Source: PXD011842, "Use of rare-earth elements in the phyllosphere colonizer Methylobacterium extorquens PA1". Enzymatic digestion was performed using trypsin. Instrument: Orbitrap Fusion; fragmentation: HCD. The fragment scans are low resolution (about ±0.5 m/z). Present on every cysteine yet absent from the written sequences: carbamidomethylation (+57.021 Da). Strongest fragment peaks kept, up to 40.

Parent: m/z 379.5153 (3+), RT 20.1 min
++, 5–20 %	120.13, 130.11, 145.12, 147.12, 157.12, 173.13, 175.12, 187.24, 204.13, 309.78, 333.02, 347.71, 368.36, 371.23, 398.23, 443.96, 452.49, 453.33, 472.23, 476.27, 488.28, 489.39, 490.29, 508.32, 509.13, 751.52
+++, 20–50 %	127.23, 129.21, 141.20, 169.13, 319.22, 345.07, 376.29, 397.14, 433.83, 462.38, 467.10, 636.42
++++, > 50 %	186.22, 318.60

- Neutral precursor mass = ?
  Neutral mass = 3 × (m/z − 1.00728) = 1135.524 Da.

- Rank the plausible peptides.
  NVGDDFREGK
Est. probability: 99%

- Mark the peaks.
  immonium F (120.13), y1-H2O (129.21), y1 (147.12), a2 or y2-H2O (186.22), y2 (204.13), y5²⁺ (318.60), y3 (333.02), y6²⁺ (376.29), y7²⁺ (433.83), y8²⁺ (462.38), b8²⁺ (467.10), y4-NH3 (472.23), y4 (489.39), y5 (636.42), y6 (751.52)

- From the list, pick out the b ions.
  b8.

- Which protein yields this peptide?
  Octaprenyl diphosphate synthase (KEC54_17230, A0AAX3WCA5), residues 242 to 251; it is shared, with other genes numbering 2.

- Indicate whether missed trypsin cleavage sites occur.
  No cut occurred after R7, so the count is 1.

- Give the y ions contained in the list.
  y1, y2, y3, y4, y5, y6, y7 and y8.